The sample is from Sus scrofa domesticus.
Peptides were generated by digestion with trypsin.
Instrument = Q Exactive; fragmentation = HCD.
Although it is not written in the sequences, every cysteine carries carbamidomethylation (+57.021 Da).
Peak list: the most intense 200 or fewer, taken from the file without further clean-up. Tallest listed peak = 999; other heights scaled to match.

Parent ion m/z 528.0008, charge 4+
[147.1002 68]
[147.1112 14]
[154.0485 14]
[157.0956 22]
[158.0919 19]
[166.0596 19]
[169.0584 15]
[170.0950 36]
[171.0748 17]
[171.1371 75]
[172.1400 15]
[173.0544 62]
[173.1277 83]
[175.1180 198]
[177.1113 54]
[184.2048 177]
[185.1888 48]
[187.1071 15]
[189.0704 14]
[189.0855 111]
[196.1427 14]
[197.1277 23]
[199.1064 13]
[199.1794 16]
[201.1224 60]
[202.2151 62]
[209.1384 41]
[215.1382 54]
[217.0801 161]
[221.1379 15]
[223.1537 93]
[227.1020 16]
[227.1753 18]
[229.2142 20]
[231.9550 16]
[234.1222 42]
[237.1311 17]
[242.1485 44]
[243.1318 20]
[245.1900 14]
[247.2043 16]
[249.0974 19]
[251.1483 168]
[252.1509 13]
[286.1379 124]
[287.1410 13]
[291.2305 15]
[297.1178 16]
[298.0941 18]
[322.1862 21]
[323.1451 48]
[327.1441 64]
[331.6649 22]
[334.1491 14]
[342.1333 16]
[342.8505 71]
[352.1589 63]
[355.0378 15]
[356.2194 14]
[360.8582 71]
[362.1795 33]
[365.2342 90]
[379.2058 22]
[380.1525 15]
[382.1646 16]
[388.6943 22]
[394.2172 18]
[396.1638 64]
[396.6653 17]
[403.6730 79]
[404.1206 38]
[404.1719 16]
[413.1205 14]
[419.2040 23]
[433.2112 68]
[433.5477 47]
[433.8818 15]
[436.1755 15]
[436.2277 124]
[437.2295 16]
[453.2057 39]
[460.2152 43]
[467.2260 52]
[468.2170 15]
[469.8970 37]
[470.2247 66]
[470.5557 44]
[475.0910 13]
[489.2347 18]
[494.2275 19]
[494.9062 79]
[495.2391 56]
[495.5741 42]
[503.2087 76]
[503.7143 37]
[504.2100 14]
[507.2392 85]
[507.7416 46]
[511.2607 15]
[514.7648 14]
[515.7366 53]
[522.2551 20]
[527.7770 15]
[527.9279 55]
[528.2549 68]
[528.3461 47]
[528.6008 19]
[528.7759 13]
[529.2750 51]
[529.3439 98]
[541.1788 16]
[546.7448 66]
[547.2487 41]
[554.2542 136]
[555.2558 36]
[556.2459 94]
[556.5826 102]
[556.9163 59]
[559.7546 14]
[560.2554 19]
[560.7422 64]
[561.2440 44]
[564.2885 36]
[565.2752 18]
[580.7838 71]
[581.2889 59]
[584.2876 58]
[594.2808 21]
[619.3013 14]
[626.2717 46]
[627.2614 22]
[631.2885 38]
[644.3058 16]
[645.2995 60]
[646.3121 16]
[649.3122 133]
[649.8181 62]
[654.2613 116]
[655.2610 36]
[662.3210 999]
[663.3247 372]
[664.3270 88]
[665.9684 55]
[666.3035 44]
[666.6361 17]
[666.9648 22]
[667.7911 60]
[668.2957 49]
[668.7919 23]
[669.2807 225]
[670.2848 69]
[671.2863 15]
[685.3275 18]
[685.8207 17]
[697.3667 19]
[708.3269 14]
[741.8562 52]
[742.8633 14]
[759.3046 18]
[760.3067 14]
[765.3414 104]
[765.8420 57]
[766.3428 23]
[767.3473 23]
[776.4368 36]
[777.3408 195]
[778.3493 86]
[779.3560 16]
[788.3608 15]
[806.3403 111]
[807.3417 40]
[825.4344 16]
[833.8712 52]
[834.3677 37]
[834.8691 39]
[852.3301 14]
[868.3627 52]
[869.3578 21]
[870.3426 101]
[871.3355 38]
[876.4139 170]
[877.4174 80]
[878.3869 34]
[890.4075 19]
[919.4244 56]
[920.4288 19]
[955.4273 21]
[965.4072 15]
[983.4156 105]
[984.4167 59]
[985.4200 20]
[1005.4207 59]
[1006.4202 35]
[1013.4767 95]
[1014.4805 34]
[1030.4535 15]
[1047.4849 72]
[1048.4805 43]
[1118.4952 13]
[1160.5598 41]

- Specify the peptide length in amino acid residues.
  It contains 17 residues.

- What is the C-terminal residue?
  Arginine (R).

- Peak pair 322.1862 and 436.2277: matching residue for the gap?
  That is a gap of 114.0415, so it matches asparagine (N) (residue mass 114.0429).

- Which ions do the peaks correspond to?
  662.32 y5, 663.32 y5 iso1, 175.12 y1, 777.34 y6, 876.41 y7, 436.23 y3, 983.42 b8, 765.34 y12^2+, 556.58 y13^3+ iso1, 1013.48 y8, 556.25 y13^3+, 664.33 y5 iso2, 778.35 y6 iso1, 507.24 y8^2+, 173.13 a2, 877.42 y7 iso1, 352.16 HVD internal, 645.30 y5-NH3, 201.12 b2, 556.92 y13^3+ iso2, 984.42 b8 iso1, 765.84 y12^2+ iso1, 665.97 y16^3+, 467.23 SELH internal, 833.87 y13^2+, 507.74 y8^2+ iso1, 666.30 y16^3+ iso1, 834.87 y13^2+ iso2, 404.12 CDQ internal, 834.37 y13^2+ iso1, 1014.48 y8 iso1, 766.34 y12^2+ iso2, 419.20 y3-NH3, 331.66 y5^2+, 379.21 QLH internal, 666.96 y16^3+ iso3, 955.43 a8, 322.19 y2, 985.42 b8 iso2, 158.09 y1-NH3, 890.41 y14^2+, 565.28 y4, 685.33 y11^2+, 666.64 y16^3+ iso2, 779.36 y6 iso2, 644.31 y5-H2O, 541.18 HCDQ internal, 437.23 y3 iso1, 965.41 b8-H2O, 619.30 y10-NH3^2+, 413.12 HCD internal

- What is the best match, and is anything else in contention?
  {"LSELHCDQLHVDPENFR": "firm, 99%"}
Likely interfering peptide: VGQHLQLHDTYDR, 3+, precursor 527.93. Ions: 157.10 b2, 453.21 y3, 554.25 y4, 669.28 y5, 776.44 b7, 806.34 y6, 919.42 y7, 1047.48 y8, 1160.56 y9